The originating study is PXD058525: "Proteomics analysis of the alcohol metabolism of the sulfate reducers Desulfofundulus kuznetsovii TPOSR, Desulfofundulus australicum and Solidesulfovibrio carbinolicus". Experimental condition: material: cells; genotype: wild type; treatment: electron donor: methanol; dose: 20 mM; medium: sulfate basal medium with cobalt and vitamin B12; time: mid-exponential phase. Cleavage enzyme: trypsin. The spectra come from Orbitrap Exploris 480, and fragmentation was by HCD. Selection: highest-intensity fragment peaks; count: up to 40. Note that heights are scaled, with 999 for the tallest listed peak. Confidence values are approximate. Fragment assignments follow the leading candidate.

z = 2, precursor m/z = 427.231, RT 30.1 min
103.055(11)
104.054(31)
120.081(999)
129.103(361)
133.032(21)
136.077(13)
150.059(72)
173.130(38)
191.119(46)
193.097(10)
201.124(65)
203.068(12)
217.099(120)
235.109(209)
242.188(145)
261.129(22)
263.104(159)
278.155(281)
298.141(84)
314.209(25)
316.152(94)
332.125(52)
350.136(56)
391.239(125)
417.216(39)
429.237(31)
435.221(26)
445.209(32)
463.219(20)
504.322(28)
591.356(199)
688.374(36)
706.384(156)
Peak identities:
150.06,y1
278.16,y2
391.24,y3
504.32,y4
591.36,y5
706.38,y6
263.10,b2
350.14,b3
463.22,b4
261.13,y2-NH3
688.37,y6-H2O
332.13,b3-H2O
445.21,b4-H2O
235.11,a2
173.13,internal SI-CO
201.12,internal SI
203.07,internal DS
242.19,internal IK
298.14,internal DSI-H2O
314.21,internal SII
316.15,internal DSI
429.24,internal DSII
104.05,imm. M
120.08,imm. F
Suggested sequence: FDSIIKM (0.99)
PTMs: none | Chemical formula: C39H64N8O11S | Explained intensity: 82% | Cleavages seen: 6 of 6 | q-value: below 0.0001 | Source protein: NADH-quinone oxidoreductase subunit F (C3Y92_00835, A0A4P6HFD4) | Residues: 484-490 | Measured neutral mass: 852.447 Da | Order not fixed by the main ion series: none